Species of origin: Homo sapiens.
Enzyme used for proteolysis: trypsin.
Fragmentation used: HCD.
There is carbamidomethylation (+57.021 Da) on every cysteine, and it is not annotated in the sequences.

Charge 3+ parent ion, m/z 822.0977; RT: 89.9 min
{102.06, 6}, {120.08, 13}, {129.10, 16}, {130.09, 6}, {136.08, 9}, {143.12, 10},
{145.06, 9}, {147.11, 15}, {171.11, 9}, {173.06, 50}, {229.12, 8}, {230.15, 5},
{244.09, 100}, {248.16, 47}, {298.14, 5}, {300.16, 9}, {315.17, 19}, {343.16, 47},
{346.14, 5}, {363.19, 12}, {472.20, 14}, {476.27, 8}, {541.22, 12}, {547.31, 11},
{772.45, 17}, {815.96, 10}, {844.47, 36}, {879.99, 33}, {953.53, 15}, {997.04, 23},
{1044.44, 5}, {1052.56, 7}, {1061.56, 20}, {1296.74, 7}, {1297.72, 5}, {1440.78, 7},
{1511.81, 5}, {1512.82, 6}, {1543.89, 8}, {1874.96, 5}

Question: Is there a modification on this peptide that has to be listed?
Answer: Yes, it carries carbamylation on the N-terminus.

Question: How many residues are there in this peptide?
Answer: The peptide is 23 residues long.

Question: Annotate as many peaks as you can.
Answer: b2+ 244.09 | b1+ 173.06 | y2+ 248.16 | b3+ 343.16 | y16++ 844.47 | y17++ 879.99 | y19++ 997.04 | y20++ 1061.56 | a3+ 315.17 | y14++ 772.45 | y1-H2O+ 129.10 | y1+ 147.11 | y18++ 953.53 | b4+ 472.20 | imm. F 120.08 | y3+ 363.19 | b5-H2O+ 541.22 | y5+ 547.31 | int AV-CO 143.12 | y15++ 815.96 | int AVE 300.16 | imm. Y 136.08 | int AV 171.11 | a1+ 145.06 | int VE 229.12 | y14+ 1543.89 | y4+ 476.27 | y20-H2O++ 1052.56 | imm. E 102.06 | y1-NH3+ 130.09 | y2-H2O+ 230.15

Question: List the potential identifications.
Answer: (+43.01)-EAVESFAGSPLSYRPVAIALDTK, secure, 99%

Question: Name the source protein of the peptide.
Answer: Pyruvate kinase PKLR (PKLR, P30613), residues 136 to 158.

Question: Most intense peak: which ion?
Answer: At m/z 244.09: b2+, corresponding to the first 2 residues (EA), charge 1+.

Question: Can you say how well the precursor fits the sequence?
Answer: Calc. m/z 822.0955, error +2.7 ppm.